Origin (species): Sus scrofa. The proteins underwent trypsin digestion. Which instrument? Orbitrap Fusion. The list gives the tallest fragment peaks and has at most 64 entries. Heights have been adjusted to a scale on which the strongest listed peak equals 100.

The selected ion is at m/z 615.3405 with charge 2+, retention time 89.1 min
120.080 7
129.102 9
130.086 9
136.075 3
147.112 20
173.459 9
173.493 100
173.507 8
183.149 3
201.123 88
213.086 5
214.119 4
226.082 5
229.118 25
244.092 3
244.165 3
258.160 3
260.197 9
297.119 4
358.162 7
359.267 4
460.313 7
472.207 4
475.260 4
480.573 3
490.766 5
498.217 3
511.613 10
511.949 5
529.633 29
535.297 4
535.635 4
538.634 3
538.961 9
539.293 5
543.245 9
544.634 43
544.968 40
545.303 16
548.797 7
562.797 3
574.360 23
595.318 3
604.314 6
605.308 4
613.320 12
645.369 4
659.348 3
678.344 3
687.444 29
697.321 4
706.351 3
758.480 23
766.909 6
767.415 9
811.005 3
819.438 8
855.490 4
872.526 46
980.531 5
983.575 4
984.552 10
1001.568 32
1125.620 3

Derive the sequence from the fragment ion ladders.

A neutral mass of 1228.666 Da follows from the precursor at m/z 615.3405 with charge 2+.

y-ion series, C-terminus onward, starting at 19.018 (water plus a proton):
y1 147.112: +128.094 = K
y2 260.197: +113.085 = L/I
y3 359.267: +99.070 = V
y4 460.313: +101.046 = T
y5 574.360: +114.047 = N
y6 687.444: +113.084 = L/I
y7 758.480: +71.036 = A
y8 872.526: +114.046 = N
y9 1001.568: +129.042 = E
End of the y ladder to MH+: 228.11 = tentatively D + L/I, or E + V, or M + P, or N + N, order unknown

b-ion ladder, read starting at the N-terminus, from a single proton (1.007):
b2 229.118: +228.111 = tentatively D + L/I, or E + V, or M + P, order unknown
b3 358.162: +129.044 = E
b4 472.207: +114.045 = N
b5 543.245: +71.038 = A

Sequence with mass gaps: <228.111>ENALNTVLK. I and L are not distinguished.

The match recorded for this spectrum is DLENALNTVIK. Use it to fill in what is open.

228.111 Da is DL, whose residues add up to 228.111.
Whole peptide: calculated 1228.666 Da, measured 1228.666.

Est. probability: 0.99
Annotated peaks: y1-H2O (129.102) | y1-NH3 (130.086) | y1 (147.112) | a2 (201.123) | int EN-H2O (226.082) | b2 (229.118) | int EN (244.092) | y2 (260.197) | b3 (358.162) | y3 (359.267) | y4 (460.313) | b4 (472.207) | b5 (543.245) | y5 (574.360) | y6 (687.444) | y7 (758.480) | y8-NH3 (855.490) | y8 (872.526) | y9-NH3 (984.552) | y9 (1001.568)